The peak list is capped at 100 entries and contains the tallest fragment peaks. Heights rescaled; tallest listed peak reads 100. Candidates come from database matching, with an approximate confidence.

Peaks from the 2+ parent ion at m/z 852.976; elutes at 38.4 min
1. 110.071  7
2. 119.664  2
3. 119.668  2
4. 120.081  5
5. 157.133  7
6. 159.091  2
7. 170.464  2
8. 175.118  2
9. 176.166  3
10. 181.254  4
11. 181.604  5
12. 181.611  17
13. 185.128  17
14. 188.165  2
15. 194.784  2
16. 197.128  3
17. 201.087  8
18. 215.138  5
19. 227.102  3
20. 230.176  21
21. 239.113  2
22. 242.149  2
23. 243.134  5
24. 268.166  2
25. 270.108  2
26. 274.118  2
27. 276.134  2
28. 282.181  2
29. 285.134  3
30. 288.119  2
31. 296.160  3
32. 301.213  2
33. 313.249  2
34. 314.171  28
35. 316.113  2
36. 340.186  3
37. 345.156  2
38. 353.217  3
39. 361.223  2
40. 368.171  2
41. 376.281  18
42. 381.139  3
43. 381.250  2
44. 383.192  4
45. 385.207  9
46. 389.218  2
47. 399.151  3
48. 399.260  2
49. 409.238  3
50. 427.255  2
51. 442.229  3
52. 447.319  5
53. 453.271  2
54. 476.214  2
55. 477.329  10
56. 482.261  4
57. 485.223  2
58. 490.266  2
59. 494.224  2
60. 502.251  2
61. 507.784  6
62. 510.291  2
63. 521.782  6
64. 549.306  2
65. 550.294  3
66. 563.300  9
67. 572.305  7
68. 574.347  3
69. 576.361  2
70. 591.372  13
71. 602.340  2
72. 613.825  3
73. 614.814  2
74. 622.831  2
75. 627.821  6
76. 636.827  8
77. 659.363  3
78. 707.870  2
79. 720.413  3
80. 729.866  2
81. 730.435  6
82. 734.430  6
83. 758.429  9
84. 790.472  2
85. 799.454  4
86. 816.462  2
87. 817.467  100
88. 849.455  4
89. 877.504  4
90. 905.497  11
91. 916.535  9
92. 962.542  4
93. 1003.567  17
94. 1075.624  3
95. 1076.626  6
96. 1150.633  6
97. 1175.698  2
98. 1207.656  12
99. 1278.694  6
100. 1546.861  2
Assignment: IAELAGFSVPENTK(tmt) - almost certain, 99%
Elemental formula: C74[13C]4H126N17[15N]O24
Share of listed intensity explained: 53%
Backbone bonds with an ion: 12 of 13
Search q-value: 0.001
Protein: Bifunctional aldehyde-alcohol dehydrogenase AdhE (adhE, P0A9Q8)
Position in protein: 304-317
Fragment matches: 817.47 -> y5, 314.17 -> b3, 376.28 -> y1, 185.13 -> b2, 1003.57 -> y7, 591.37 -> y3, 1207.66 -> y9, 477.33 -> y2, 916.54 -> y6, 385.21 -> int. AELA, 201.09 -> int. AE, 157.13 -> a2, 1150.63 -> y8, 1278.69 -> y10, 243.13 -> int. EL, 120.08 -> immonium F, 215.14 -> int. EL-CO, 799.45 -> y5-H2O, 197.13 -> int. VP, 720.41 -> y4, 296.16 -> b3-H2O, 227.10 -> int. PE, 574.35 -> y3-NH3, 242.15 -> int. LAG, 276.13 -> int. AGF, 399.26 -> a4, 389.22 -> int. LAGF, 427.26 -> b4

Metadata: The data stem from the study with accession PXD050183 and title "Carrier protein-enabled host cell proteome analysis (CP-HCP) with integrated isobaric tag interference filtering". The sample under study is from Escherichia coli. Recorded for this sample: strain: DH5-alpha; material: cell lysate digest; medium: LB broth. The sample was digested using trypsin. Run on Orbitrap Fusion, fragmented with HCD.